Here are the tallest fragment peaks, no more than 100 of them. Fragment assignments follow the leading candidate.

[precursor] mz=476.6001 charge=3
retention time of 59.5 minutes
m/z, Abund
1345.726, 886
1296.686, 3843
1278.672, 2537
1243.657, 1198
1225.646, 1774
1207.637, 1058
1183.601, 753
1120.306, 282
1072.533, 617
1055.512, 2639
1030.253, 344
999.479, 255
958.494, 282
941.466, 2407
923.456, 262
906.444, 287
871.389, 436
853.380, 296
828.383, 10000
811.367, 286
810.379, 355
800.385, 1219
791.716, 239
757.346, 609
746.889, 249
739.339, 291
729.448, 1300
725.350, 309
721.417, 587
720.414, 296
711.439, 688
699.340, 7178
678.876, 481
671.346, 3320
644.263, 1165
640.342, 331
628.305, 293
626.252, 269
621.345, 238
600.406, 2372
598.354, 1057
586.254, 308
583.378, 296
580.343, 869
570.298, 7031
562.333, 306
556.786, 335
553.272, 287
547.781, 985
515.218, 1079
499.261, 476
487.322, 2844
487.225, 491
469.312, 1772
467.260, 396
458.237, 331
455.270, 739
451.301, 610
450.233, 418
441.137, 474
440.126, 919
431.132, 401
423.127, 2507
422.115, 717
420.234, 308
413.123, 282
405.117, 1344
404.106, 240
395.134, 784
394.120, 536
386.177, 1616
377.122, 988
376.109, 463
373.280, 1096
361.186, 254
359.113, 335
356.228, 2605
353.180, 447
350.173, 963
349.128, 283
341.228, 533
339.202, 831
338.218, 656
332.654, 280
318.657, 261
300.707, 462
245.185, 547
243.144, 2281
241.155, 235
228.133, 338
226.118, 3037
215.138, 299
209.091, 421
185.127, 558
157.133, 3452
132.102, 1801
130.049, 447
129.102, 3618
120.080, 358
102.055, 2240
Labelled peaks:
132.10,y1 +L
245.19,y2 +L
373.28,y3 +K
487.32,y4 +N
600.41,y5 +L
300.71,y5++
729.45,y6 +E
1243.66,y10
678.88,y11++ +I
185.13,b2 +AI
341.23,b3 +R
455.27,b4 +N
570.30,b5 +D
699.34,b6 +E
350.17,b6++
828.38,b7 +E
941.47,b8 +L
1055.51,b9 +N
1183.60,b10 +K
1296.69,b11 +L
469.31,y4-H2O
583.38,y5-NH3
711.44,y6-H2O
1225.65,y10-H2O
553.27,b5-NH3
923.46,b8-H2O
1278.67,b11-H2O
157.13,a2
671.35,a6
800.39,a7
228.13,internal LN
243.14,internal NK
356.23,internal LNK
386.18,internal RND
499.26,internal IRND
515.22,internal RNDE
102.06,immonium E
Best hit: AIRNDEELNKLL
Match confidence: confident
Other candidates: none found
Formula: C61H106N18O21; Monoisotopic mass: 1426.7780 Da; Precursor mass error: +0.3 ppm; Share of listed intensity explained: 66%; Backbone bonds with an ion: 11 of 11; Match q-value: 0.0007; Neutral mass: 1426.778 Da

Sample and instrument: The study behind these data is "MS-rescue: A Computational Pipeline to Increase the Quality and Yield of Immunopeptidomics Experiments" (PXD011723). The sample is from Homo sapiens. Sample details: strain: Jurkat; material: cells; health: T-cell acute lymphoblastic leukemia; treatment: lysis with sodium deoxycholate; dose: 0.25% (w/v); extract: HLA class I immunoprecipitation (W6/32); fraction: pooled even fractions. Note that the peptides were measured with no protease digestion. The instrument was Orbitrap Fusion Lumos.